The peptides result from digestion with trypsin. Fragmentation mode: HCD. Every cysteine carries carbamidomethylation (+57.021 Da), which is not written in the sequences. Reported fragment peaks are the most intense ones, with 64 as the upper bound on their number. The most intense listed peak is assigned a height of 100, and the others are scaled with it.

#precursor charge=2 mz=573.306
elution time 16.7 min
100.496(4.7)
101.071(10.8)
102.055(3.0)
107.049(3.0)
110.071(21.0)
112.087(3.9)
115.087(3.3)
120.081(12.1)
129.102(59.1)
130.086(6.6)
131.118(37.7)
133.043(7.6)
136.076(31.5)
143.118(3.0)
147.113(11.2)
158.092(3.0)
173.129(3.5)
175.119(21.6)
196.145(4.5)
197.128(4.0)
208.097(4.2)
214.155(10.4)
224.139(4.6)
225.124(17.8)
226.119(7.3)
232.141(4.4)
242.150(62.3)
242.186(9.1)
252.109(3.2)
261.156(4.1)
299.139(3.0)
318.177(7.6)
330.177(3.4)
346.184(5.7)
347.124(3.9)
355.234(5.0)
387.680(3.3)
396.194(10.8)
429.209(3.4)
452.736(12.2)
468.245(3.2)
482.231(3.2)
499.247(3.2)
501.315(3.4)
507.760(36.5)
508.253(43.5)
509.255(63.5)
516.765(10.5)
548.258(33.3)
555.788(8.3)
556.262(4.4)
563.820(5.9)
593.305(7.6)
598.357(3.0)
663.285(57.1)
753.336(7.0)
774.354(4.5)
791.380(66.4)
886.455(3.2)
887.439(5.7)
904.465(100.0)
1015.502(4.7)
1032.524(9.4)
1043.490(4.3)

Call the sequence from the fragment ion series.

For precursor m/z 573.306 and charge 2+: neutral mass 1144.597 Da.

Stepping through the y ions from the C-terminus, beginning from water plus a proton (19.018):
y1 175.119: +156.101 = R
y2 232.141: +57.022 = G
y3 346.184: +114.043 = N
y? 548.258: +202.074 = a gap that could be A + M, or D + S
y? 663.285: +115.027 = D
y? 791.380: +128.095 = K
y? 904.465: +113.085 = L/I
y? 1032.524: +128.059 = Q
Subtracting the last y ion from MH+: 113.08 = L/I

Series: b; read from: N-terminus; start: a proton (1.007):
b2 242.150: +241.143 = a gap that could be L/I + Q
b3 355.234: +113.084 = L/I
b5 598.357: +243.123 = a gap that could be D + K, or R + S

Partial sequence: LQLKD{202.074}NGR. Each L may be isoleucine.

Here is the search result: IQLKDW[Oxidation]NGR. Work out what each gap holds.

- W[Oxidation]: calculated 202.074, observed 202.074
Peptide mass: 1144.599 Da (calculated).

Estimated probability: 0.90
Annotated peaks:
- 101.071: imm. Q
- 112.087: imm. R-17
- 158.092: y1-17
- 175.119: y1
- 214.155: a2
- 224.139: b2-18
- 225.124: b2-17
- 232.141: y2
- 242.150: b2
- 242.186: int LK
- 346.184: y3
- 355.234: b3
- 387.680: y6-17^2+
- 396.194: y6^2+
- 452.736: y7^2+
- 507.760: y8-18^2+
- 508.253: y8-17^2+
- 516.765: y8^2+
- 548.258: y4
- 598.357: b5
- 663.285: y5
- 774.354: y6-17
- 791.380: y6
- 886.455: y7-18
- 887.439: y7-17
- 904.465: y7
- 1015.502: y8-17
- 1032.524: y8